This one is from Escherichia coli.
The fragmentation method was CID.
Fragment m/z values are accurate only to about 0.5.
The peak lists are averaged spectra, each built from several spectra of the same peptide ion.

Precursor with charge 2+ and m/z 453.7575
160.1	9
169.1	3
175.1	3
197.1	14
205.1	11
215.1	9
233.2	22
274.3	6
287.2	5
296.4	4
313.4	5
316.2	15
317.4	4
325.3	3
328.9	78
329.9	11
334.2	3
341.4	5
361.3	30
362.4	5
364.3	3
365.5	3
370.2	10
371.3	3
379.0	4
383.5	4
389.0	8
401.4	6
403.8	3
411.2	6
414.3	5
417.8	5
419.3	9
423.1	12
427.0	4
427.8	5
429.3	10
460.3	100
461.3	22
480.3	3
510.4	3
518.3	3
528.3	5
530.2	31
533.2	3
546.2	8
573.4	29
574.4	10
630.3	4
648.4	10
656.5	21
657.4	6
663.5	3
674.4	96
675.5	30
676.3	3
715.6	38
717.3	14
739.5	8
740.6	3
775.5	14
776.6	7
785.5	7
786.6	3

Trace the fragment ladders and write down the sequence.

Precursor (2+) at m/z 453.7575: neutral mass 905.500 Da.

y series, reading in from the C-terminus, initial value water plus a proton (19.018):
y1 175.1: +156.1 = R
y2 274.3: +99.2 = V
y3 361.3: +87.0 = S
y4 460.3: +99.0 = V
y5 573.4: +113.1 = L/I
y6 674.4: +101.0 = T
y7 775.5: +101.1 = T
Gap between the last y ion and the whole peptide (MH+): 131.0 = M

The b-ion series, read from the N-terminus, with a start of 1.007 (one proton):
b2 233.2: +232.2 = a gap (could be C + E, or M + T, in either order)
b3 334.2: +101.0 = T

Assigned peptide MTTIVSVR, theoretical mass 905.500 Da. These steps cannot tell L from I.

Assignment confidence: very strong, 99%
Ions assigned:
  460.3 y(4)
  674.4 y(6)
  328.9 y(6)-H2O 2+
  361.3 y(3)
  675.5 y(6) isotope
  573.4 y(5)
  461.3 y(4) isotope
  233.2 b(2)
  656.5 y(6)-H2O
  316.2 b(3)-H2O
  775.5 y(7)
  205.1 a(2)
  574.4 y(5) isotope
  429.3 b(4)-H2O
  419.3 a(4)
  215.1 b(2)-H2O
  776.6 y(7) isotope
  274.3 y(2)
  528.3 b(5)-H2O
  362.4 y(3) isotope
  175.1 y(1)
  518.3 a(5)
  334.2 b(3)